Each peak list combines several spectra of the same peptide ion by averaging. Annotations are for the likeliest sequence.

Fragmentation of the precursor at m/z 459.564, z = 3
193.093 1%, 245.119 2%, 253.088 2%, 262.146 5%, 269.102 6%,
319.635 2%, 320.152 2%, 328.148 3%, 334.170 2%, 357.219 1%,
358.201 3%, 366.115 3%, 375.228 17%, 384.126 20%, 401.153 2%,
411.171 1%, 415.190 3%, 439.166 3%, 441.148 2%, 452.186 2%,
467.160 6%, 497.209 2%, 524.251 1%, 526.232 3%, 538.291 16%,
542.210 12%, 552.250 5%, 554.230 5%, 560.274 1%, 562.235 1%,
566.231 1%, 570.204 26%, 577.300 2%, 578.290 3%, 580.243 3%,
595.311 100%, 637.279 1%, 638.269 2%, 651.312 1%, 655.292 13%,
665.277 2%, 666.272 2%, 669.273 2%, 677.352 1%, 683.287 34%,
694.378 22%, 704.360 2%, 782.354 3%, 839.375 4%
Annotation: 262.146: y2 +SR | 375.228: y3 +L | 538.291: y4 +Y | 595.311: y5 +G | 694.378: y6 +V | 269.102: b2 +MH | 384.126: b3 +D | 570.204: b4 +W | 683.287: b5 +L | 782.354: b6 +V | 839.375: b7 +G | 245.119: y2-NH3 | 357.219: y3-H2O | 358.201: y3-NH3 | 577.300: y5-H2O | 578.290: y5-NH3 | 677.352: y6-NH3 | 366.115: b3-H2O | 665.277: b5-H2O | 542.210: a4 | 655.292: a5 | 253.088: internal HD | 320.152: internal VGY | 334.170: internal GYL | 415.190: internal DWL | 439.166: internal HDW | 552.250: internal HDWL | 666.272: b5-H2O M+1
Proposed peptide: MHDWLVGYLSR
ID confidence: almost certain, 99%
Could also be: none in contention
PTMs: none | Matched intensity: 88% | Residues whose order the peaks leave open: M1-H2, S10-R11

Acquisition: Organism(s): Zea mays. Spectra were acquired by CID fragmentation.